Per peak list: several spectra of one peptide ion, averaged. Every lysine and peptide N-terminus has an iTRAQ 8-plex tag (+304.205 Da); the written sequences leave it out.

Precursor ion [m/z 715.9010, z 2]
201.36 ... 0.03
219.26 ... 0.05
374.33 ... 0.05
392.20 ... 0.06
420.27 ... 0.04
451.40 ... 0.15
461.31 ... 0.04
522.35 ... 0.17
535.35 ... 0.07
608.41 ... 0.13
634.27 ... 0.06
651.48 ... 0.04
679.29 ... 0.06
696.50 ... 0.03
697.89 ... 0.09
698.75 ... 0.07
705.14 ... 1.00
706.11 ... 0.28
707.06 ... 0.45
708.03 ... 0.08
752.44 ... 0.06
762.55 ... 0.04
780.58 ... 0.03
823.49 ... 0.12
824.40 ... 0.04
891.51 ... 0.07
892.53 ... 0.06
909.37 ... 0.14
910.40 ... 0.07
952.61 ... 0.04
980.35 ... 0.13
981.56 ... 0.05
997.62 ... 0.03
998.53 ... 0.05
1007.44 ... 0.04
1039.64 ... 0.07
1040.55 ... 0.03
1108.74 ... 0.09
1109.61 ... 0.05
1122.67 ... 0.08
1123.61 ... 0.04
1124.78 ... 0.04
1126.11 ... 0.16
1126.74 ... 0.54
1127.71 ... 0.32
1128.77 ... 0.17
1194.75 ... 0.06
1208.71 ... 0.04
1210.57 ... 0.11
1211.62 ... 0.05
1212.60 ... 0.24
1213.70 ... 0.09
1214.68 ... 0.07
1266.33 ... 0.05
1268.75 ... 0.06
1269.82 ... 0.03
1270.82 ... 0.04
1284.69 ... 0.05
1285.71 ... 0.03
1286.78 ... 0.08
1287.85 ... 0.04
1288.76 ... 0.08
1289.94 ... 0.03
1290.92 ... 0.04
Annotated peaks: prec-H2O 2+ (707.06) | y2 (522.35) | y1 (451.40) | b6 (909.37) | b7 (980.35) | b3 (608.41) | y5 (823.49) | y7 (1039.64) | b6 13C (910.40) | b6-H2O (891.51) | b4 (679.29) | b1 (392.20) | b5-H2O (762.55) | y5 13C (824.40) | b2-H2O (461.31) | y3 (651.48) | b5 (780.58) | y7 13C (1040.55)
Sequences that fit:
  SSEATEAK, very strong
PTMs: only the fixed ones; Chemical formula: C46[13C]14H103N15[15N]2O22; Theoretical neutral mass: 1429.7874 Da; Matched intensity: 27%

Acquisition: Sample organism: Arabidopsis thaliana. The fragments were produced by CID. Fragment tolerance: 0.5 m/z.